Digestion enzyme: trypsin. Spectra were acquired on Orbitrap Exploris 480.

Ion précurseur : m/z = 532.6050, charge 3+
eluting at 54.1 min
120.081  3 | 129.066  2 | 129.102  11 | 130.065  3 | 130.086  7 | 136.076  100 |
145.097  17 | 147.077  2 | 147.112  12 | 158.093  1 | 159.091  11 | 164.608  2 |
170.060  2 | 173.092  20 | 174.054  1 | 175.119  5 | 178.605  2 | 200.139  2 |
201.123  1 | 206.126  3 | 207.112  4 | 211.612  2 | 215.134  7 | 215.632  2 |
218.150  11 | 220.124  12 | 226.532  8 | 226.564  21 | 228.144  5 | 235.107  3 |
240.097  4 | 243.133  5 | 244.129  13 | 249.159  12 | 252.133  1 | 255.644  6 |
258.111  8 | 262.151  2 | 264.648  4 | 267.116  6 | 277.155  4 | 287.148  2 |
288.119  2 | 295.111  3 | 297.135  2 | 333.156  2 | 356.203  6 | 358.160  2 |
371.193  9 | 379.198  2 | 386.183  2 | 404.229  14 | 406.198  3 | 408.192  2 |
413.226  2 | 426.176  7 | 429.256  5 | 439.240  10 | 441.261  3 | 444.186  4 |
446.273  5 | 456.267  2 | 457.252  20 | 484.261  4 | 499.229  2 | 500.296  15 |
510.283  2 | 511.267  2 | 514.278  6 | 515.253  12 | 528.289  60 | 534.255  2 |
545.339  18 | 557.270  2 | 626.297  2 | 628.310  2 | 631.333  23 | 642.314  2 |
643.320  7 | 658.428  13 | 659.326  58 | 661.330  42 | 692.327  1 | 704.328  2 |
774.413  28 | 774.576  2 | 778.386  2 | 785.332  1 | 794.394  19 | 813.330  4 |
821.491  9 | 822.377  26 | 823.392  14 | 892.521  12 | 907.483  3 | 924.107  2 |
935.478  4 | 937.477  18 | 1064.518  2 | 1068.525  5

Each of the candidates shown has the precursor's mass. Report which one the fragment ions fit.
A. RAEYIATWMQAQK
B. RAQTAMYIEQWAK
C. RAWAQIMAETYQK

Select B (RAQTAMYIEQWAK). b and y ions that find a matching peak: 3 for A, 16 for B and 4 for C.

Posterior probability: 99%
Ion assignments:
ion	m/z
y1	147.112
y2	218.150
y3	404.229
y5	661.330
y6	774.413
y7	937.477
y8	1068.525
b2	228.144
b3	356.203
b3++	178.605
b4	457.252
b5	528.289
b5++	264.648
b6	659.326
b8	935.478
b9	1064.518
y1-H2O	129.102
y1-NH3	130.086
y2-H2O	200.139
y2-NH3	201.123
y4-H2O	514.278
y5-H2O	643.320
y6-NH3++	379.198
b4-H2O	439.240
b4-H2O++	220.124
b5-H2O	510.283
b5-NH3	511.267
b5-H2O++	255.644
a4	429.256
a5	500.296
a6	631.333
a8	907.483
internal-TA-CO	145.097
internal-TA	173.092
internal-IE	243.133
internal-YI-CO	249.159
internal-MY-CO	267.116
internal-YI	277.155
internal-MY	295.111
internal-IEQ	371.193
internal-QWA	386.183
internal-YIE	406.198
internal-MYI	408.192
internal-EQW-H2O	426.176
internal-EQW	444.186
internal-YIEQ	534.255
internal-IEQW	557.270
imm Y	136.076
imm W	159.091